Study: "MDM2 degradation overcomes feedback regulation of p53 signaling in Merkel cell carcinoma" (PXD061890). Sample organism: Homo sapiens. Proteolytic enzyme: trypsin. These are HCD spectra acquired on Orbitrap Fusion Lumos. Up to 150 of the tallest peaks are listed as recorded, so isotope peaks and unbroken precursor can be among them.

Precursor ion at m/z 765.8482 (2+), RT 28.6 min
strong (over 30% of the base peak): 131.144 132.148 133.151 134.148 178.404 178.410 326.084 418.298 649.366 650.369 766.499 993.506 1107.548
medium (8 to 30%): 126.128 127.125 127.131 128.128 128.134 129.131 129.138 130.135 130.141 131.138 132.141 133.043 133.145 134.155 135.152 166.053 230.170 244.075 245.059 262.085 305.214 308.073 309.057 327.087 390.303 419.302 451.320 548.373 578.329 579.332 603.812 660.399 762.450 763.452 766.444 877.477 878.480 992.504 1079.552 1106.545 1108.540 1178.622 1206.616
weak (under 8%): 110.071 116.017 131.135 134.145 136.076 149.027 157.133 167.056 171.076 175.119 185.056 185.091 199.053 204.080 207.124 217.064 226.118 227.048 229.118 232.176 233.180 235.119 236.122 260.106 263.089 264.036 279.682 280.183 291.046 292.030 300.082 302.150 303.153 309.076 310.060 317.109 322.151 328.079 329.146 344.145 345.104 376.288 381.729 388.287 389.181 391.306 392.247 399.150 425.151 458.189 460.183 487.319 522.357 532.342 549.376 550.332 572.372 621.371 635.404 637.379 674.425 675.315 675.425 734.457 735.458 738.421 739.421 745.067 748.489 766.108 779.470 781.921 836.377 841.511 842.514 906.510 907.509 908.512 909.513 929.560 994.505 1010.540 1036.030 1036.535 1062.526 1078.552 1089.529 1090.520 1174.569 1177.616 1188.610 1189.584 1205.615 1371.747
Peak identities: 126.128 reporter ion, 127.125 reporter ion, 127.131 reporter ion, 128.128 reporter ion, 128.134 reporter ion, 129.131 reporter ion, 129.138 reporter ion, 130.135 reporter ion, 130.141 reporter ion, 131.135 reporter ion, 131.138 reporter ion, 131.144 reporter ion, 132.141 reporter ion, 132.148 reporter ion, 133.043 Imm-C(cam), 133.145 reporter ion, 133.151 reporter ion, 134.145 reporter ion, 134.148 reporter ion, 134.155 reporter ion, 135.152 reporter ion, 166.053 y1, 167.056 y1 isotope, 262.085 y2-CH4SO, 263.089 y2-CH4SO isotope, 305.214 cleaved tag, 308.073 y2-H2O, 309.076 y2-H2O isotope, 326.084 y2, 327.087 y2 isotope, 329.146 internal DNV, 344.145 internal LDD, 345.104 internal DDN, 390.303 a1, 391.306 a1 isotope, 418.298 b1, 419.302 b1 isotope, 425.151 y3, 458.189 internal LDDN, 460.183 internal C(+57.02)ALD, 550.332 a2, 578.329 b2, 579.332 b2 isotope, 621.371 a3, 649.366 b3, 650.369 b3 isotope, 734.457 a4, 762.450 b4, 763.452 b4 isotope, 877.477 b5, 992.504 b6, 1078.552 a7, 1089.529 b7-NH3, 1106.545 b7, 1177.616 a8, 1205.615 b8
Peptide: (+304.21)-IC(+57.02)ALDDNVC(+57.02)M(+15.99)
Confidence in the match: very strong, 99%
Lower-ranked matches: none
Elemental formula: C55[13C]7H104N14[15N]2O22S3 | Theoretical neutral mass: 1529.6849 Da | Mass error: -2.0 ppm | From protein: Proteasome subunit alpha type-7 (PSMA7, O14818) | Protein positions: 62-71 | Protein's organism: Homo sapiens | Measured neutral mass: 1529.682 Da | Cleavage: one end was not made by the enzyme